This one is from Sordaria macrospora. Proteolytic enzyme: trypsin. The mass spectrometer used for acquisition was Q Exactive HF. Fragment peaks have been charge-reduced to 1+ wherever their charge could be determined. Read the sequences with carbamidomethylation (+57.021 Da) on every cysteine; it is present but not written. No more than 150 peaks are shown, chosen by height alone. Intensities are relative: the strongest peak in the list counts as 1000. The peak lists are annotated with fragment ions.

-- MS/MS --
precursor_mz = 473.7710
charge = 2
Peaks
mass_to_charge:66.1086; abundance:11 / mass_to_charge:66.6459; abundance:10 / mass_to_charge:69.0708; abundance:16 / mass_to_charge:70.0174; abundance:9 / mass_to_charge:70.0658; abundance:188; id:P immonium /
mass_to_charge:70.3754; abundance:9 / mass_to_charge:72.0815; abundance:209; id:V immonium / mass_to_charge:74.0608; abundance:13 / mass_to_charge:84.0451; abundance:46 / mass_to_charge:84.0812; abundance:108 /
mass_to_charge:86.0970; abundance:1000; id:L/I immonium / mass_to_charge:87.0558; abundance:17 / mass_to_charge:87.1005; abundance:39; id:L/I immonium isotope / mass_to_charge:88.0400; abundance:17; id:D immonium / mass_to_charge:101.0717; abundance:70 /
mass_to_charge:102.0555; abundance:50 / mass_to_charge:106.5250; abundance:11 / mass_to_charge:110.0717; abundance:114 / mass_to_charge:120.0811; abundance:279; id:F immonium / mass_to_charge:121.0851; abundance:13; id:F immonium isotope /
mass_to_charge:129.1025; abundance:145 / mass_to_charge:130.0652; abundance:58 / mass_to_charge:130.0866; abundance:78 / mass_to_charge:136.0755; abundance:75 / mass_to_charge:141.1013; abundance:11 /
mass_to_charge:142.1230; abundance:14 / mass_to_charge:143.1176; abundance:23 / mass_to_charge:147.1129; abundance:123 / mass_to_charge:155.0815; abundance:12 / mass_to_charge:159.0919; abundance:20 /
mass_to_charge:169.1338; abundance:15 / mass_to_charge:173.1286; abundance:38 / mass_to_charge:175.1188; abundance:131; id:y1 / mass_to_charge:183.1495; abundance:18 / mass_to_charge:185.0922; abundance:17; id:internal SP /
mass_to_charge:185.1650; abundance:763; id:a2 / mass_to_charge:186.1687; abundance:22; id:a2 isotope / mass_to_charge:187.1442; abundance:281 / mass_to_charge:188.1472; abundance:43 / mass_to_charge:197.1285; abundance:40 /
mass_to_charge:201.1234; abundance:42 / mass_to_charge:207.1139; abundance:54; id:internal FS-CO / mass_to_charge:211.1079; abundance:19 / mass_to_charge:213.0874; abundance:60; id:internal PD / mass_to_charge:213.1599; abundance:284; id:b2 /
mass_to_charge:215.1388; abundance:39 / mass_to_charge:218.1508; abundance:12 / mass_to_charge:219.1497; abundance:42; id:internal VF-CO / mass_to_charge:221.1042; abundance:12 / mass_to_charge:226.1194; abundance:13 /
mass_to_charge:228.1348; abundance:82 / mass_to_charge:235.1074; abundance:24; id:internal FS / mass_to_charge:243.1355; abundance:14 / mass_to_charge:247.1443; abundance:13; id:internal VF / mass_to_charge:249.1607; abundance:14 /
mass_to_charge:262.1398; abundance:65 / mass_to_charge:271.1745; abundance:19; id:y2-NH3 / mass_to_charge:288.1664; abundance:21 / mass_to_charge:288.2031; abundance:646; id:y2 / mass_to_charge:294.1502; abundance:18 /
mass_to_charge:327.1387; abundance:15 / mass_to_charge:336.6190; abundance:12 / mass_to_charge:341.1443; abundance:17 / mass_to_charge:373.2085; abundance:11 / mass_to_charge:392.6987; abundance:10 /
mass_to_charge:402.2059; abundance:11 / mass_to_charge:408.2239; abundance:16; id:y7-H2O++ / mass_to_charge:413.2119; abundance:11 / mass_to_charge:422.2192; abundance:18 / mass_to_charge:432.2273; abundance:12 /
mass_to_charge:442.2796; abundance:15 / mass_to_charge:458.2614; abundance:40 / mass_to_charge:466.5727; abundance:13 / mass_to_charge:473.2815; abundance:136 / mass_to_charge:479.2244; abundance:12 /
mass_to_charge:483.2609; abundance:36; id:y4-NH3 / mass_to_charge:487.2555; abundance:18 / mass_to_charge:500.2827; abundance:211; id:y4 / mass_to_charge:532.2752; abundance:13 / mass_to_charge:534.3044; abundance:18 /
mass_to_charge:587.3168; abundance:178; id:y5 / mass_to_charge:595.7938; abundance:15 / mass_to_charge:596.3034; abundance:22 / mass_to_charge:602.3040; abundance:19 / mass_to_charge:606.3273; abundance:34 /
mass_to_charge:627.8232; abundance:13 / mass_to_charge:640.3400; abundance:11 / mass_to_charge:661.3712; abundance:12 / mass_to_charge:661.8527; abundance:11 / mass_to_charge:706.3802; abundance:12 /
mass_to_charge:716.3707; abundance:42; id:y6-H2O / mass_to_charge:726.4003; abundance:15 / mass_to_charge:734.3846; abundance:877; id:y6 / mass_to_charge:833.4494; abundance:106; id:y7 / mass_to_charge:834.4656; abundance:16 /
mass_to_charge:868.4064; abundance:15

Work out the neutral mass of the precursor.
The neutral mass is 945.527 Da, from (m/z − 1.00728) × 2.

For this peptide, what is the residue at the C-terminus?
R (arginine).

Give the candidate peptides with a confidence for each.
IVFSPDIR - secure, 99%